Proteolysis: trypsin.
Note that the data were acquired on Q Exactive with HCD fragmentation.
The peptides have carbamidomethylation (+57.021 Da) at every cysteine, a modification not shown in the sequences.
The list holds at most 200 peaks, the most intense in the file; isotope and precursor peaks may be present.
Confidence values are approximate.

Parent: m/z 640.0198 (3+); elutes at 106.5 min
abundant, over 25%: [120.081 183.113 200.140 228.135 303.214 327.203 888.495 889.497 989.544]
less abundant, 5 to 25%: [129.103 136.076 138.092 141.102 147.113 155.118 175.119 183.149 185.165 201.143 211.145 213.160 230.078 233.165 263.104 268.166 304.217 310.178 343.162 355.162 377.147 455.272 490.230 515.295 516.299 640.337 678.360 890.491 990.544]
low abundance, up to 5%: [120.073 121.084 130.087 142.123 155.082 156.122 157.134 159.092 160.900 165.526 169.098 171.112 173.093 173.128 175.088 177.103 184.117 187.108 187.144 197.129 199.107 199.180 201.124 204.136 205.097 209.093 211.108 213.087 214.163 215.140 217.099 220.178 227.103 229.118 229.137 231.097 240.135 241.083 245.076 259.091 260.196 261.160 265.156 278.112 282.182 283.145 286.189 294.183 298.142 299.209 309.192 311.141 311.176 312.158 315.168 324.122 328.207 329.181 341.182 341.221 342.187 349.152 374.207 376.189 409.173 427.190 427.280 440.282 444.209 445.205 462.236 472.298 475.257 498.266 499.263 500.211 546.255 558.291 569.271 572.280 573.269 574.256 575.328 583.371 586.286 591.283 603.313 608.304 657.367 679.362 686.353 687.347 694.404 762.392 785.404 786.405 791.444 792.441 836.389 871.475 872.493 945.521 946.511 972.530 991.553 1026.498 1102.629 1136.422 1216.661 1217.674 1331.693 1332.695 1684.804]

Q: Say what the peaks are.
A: y1 175.119, y2 303.214, y4 515.295, y5 678.360, y6 791.444, y7 888.495, y8 989.544, y9 1102.629, y10 1216.661, y11 1331.693, b2 228.135, b3 327.203, y2-NH3 286.189, y4-NH3 498.266, y7-NH3 871.475, b2-NH3 211.108, b3-H2O 309.192, b3-NH3 310.178, a2 200.140, a3 299.209, int(TP-CO) 171.112, int(PL-CO) 183.149, int(LV-CO) 185.165, int(LT-CO) 187.144, int(LT-H2O) 197.129, int(TP) 199.107, int(PL) 211.145, int(PD) 213.087, int(LV) 213.160, int(LT) 215.140, int(DN) 230.078, int(LF-CO) 233.165, int(LF) 261.160, int(FD) 263.104, int(NLT) 329.181, int(PDK) 341.182, int(DNL) 343.162, int(PLY) 374.207, int(LFD) 376.189, int(FDN) 377.147, int(DNLT) 444.209, int(VLFD) 475.257, int(LFDN) 490.230, int(PLYPD) 586.286, Imm-F 120.081, Imm-Y 136.076, Imm-F 13C 121.084, a2 13C 201.143, int(LV) 13C 214.163, b2 13C 229.137, y2 13C 304.217, b3 13C 328.207, y4 13C 516.299, y5 13C 679.362, y6 13C 792.441, y7 13C 889.497, y8 13C 990.544, y8 13C2 991.553, y10 13C 1217.674, y11 13C 1332.695

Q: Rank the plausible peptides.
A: NLVLFDNLTPLYPDKR - 0.99

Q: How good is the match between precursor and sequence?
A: The error is +0.8 ppm relative to the theoretical m/z of 640.0193.

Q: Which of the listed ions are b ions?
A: b2 and b3.

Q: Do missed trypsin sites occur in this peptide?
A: 1: after K15.

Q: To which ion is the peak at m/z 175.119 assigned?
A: Ion y1 is the peak at m/z 175.119: the last residue (R), charge 1+.